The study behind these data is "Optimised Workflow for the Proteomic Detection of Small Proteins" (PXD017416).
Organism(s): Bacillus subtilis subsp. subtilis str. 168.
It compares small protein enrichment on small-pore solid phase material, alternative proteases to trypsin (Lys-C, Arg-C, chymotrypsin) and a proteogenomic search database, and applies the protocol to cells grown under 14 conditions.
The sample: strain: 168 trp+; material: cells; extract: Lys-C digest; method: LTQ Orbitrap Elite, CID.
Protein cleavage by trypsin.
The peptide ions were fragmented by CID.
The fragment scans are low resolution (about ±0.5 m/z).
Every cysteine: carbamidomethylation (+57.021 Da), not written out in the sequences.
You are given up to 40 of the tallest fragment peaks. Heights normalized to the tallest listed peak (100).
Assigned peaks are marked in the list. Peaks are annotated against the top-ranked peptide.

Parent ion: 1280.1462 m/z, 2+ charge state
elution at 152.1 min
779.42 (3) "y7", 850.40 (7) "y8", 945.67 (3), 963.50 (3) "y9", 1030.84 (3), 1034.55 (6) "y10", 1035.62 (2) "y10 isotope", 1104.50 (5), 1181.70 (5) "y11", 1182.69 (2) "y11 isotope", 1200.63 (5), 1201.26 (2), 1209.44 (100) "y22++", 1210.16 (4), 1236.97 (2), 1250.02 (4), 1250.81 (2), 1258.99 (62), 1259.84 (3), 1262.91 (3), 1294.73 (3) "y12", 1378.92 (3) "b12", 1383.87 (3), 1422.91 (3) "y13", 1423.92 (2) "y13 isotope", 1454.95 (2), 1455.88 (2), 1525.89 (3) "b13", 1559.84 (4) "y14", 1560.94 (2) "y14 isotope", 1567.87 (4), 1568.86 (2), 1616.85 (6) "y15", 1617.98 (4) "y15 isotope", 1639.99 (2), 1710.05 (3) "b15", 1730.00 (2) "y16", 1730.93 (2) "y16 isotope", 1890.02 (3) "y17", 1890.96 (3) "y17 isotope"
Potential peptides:
* [+43.0058]-VPLFGICLGHQLFALACGANTEK 85%
Formula: C114H179N31O32S2 | Monoisotopic mass: 2558.2774 Da | Precursor mass error: +0.2 ppm | Protein: Carbamoyl phosphate synthase pyrimidine-specific small chain (pyrAA, P25993) | Location: 240-262 | Species: Bacillus subtilis | Residues whose order the peaks leave open: P2-I6, C17-K23